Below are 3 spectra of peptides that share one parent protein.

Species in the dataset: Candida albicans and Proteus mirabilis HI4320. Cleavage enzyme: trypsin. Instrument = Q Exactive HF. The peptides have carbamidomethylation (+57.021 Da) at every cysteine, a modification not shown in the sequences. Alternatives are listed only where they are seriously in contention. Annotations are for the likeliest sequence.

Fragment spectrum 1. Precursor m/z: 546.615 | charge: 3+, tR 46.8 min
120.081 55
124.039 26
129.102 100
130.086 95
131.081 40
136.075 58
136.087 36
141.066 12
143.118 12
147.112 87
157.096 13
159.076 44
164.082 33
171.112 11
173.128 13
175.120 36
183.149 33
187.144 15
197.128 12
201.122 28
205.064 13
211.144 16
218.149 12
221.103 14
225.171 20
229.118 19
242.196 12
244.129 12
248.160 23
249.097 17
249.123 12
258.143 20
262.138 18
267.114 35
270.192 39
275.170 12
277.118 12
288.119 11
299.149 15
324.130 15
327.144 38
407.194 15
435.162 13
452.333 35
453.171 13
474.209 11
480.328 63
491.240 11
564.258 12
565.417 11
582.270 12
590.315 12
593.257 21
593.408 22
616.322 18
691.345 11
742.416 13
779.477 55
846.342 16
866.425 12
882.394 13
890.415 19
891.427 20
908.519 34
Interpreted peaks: y1+ +K at 147.112 | y3+ +ME at 407.194 | y5+ +AD at 593.257 | b2+ +RI at 270.192 | b4+ +PI at 480.328 | b5+ +L at 593.408 | b7+ +AD at 779.477 | b8+ +E at 908.519 | b11++ +HAD at 616.322 | y1-H2O+ at 129.102 | y1-NH3+ at 130.086 | y2-H2O+ at 258.143 | b3-H2O++ at 175.120 | a2+ at 242.196 | a4+ at 452.333 | a5+ at 565.417 | internal-HAD at 324.130 | internal-ADEH at 453.171
Call: RIPILADEHADMEK
Est. probability: 99%

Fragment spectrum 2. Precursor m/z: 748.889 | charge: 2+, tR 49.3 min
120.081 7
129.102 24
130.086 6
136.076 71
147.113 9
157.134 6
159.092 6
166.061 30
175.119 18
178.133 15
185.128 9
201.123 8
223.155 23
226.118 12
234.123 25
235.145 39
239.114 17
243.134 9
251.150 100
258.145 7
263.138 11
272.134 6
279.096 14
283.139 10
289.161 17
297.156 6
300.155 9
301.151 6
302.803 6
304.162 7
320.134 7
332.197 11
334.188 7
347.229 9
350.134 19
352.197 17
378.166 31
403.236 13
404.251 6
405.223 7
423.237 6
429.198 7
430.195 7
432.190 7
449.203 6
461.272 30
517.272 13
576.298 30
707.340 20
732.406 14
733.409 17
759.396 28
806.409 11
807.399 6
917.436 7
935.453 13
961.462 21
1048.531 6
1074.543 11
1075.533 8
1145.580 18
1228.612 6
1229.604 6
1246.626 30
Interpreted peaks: y1+ +R at 175.119 | y2+ +N at 289.161 | y4+ +VE at 517.272 | y6+ +LE at 759.396 | y8+ +SD at 961.462 | y9+ +I at 1074.543 | y10+ +A at 1145.580 | y11+ +T at 1246.626 | b2+ +LH at 251.150 | b3+ +T at 352.197 | b4+ +A at 423.237 | y2-NH3+ at 272.134 | y11-H2O+ at 1228.612 | y11-NH3+ at 1229.604 | b3-H2O+ at 334.188 | b4-H2O+ at 405.223 | a2+ at 223.155
Call: LHTAISDLEVENR
Est. probability: 99%

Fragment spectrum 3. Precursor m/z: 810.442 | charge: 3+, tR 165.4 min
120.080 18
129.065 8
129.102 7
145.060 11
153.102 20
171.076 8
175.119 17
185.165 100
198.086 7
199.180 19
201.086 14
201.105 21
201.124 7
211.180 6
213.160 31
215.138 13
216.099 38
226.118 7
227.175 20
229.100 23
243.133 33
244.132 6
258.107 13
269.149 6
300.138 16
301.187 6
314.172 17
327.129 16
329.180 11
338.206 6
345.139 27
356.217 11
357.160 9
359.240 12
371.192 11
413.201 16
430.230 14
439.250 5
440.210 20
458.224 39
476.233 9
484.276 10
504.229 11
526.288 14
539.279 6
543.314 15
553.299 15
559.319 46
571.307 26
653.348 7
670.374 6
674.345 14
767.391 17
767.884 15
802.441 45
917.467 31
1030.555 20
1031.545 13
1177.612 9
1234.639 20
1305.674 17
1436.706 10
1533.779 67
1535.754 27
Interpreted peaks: y1+ +R at 175.119 | y3+ +LA at 359.240 | y5+ +AE at 559.319 | y6+ +D at 674.345 | y7+ +K at 802.441 | y8+ +D at 917.467 | y9+ +I at 1030.555 | y10+ +F at 1177.612 | y11+ +G at 1234.639 | y12+ +A at 1305.674 | y12++ at 653.348 | y13+ +M at 1436.706 | y14+ +P at 1533.779 | y14++ at 767.391 | b2+ +LV at 213.160 | b7+ at 670.374 | b6-H2O+ at 539.279 | a2+ at 185.165 | internal-GA at 129.065 | internal-SG at 145.060 | internal-SGA-H2O at 198.086 | internal-LL-CO at 199.180 | internal-AE at 201.086 | internal-PM-CO at 201.105 | internal-EL-CO at 215.138 | internal-SGA at 216.099 | internal-LL at 227.175 | internal-PM at 229.100 | internal-EL at 243.133 | internal-GAE at 258.107 | internal-PMA at 300.138 | internal-AEL at 314.172 | internal-ELL-H2O at 338.206 | internal-SGAE at 345.139 | internal-ELL at 356.217 | internal-PMAG at 357.160 | internal-GAEL at 371.192 | internal-PMAGF at 504.229 | immonium F at 120.080
Call: LVSGAELLIPMAGFIDKDAELAR
Est. probability: 99%

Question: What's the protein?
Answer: Valine--tRNA ligase (valS, B4F2M9, Proteus mirabilis).

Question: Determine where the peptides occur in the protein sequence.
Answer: LHTAISDLEVENR (190-202), RIPILADEHADMEK (269-282), LVSGAELLIPMAGFIDKDAELAR (880-902).

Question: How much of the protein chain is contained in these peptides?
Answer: Of the 962 residues in the protein, the peptides cover 50, or 5%.